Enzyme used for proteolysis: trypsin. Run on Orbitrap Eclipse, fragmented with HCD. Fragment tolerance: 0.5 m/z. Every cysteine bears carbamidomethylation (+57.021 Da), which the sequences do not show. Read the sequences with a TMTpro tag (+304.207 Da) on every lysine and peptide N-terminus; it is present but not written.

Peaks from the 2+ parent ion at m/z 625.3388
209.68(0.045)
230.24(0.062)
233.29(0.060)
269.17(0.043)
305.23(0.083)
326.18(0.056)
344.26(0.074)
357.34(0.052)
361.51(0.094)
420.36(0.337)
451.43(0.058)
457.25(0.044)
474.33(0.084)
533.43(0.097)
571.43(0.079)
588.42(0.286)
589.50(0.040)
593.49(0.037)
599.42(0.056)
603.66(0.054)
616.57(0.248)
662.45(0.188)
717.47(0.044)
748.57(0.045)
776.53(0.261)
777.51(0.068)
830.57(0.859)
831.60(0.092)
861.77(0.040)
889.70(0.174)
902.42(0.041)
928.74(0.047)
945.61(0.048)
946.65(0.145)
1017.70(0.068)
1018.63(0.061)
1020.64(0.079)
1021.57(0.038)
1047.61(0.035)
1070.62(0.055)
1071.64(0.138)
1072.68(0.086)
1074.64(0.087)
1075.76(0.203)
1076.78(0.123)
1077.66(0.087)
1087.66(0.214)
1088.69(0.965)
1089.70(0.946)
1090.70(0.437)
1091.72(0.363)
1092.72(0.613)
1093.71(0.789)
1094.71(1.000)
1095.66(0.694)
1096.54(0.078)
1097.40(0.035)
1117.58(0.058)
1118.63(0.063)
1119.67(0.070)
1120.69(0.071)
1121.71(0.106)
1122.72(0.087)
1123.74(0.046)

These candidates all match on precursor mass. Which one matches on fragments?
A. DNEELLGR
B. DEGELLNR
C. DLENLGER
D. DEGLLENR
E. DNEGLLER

C: DLENLGER. In terms of matched b and y ions, the counts are 4 for A, 3 for B, 12 for C, 3 for D and 4 for E.

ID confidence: 99%
Labelled peaks:
ion	m/z
y4	474.33
y5	588.42
y6	717.47
y7	830.57
b1	420.36
b2	533.43
b3	662.45
b4	776.53
b5	889.70
b6	946.65
b7	1075.76
y3-NH3	344.26
y5-NH3	571.43
b6-H2O	928.74
a4	748.57
prec-H2O++	616.57
y5 isotope	589.50
b4 isotope	777.51
y7 isotope	831.60
b7 isotope	1076.78